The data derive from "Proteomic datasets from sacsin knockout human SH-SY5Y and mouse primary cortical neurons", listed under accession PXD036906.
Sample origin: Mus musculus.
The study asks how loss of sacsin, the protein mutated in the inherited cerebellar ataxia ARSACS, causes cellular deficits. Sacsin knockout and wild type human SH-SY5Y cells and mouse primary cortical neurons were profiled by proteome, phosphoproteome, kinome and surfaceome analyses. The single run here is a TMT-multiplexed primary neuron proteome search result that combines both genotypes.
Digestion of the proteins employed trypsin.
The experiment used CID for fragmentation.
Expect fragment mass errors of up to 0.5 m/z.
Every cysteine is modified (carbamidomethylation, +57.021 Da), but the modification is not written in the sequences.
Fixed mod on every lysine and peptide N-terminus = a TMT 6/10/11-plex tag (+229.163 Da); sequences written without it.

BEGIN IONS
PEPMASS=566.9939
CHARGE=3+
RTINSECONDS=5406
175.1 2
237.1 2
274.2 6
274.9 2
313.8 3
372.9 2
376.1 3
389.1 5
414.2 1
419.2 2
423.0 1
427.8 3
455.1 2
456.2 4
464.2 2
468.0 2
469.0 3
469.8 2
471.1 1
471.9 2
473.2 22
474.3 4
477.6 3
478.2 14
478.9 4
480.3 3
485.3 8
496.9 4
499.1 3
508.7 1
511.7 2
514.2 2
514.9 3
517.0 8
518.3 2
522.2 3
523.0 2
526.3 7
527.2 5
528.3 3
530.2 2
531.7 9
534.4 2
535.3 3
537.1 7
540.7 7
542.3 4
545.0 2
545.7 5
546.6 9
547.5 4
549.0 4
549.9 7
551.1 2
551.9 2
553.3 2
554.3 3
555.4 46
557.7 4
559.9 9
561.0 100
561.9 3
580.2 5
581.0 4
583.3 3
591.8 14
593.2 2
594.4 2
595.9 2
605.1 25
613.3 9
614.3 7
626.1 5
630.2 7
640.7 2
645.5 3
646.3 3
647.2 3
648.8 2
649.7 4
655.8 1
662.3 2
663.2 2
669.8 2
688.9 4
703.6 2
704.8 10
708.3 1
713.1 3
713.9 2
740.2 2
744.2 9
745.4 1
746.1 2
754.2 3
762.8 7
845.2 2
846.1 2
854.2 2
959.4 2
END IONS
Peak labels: 274.2 -> y2 +VR | 389.1 -> y3 +D | 630.2 -> y5 +LQ | 744.2 -> y6 +N | 959.4 -> y8 +NT | 456.2 -> b2 +LL | 740.2 -> b5 +AVN | 478.2 -> b7²⁺ +NT | 591.8 -> b9²⁺ +NL | 613.3 -> y5-NH3 or y11-H2O²⁺ | 704.8 -> b11-H2O²⁺ or b11-NH3²⁺ | 561.0 -> precursor-H2O³⁺ | 745.4 -> y6+i
Proposed sequence: LLAVNNTNLQDVR, 99%
PTMs: only the fixed ones | Elemental formula: C70[13C]4H128N21[15N]O23 | Monoisotopic mass: 1697.9627 Da | Mass error: -1.7 ppm | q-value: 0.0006 | Measured neutral mass: 1697.960 Da | Order not fixed by the main ion series: L1-L2, A3-N5, N6-T7, V12-R13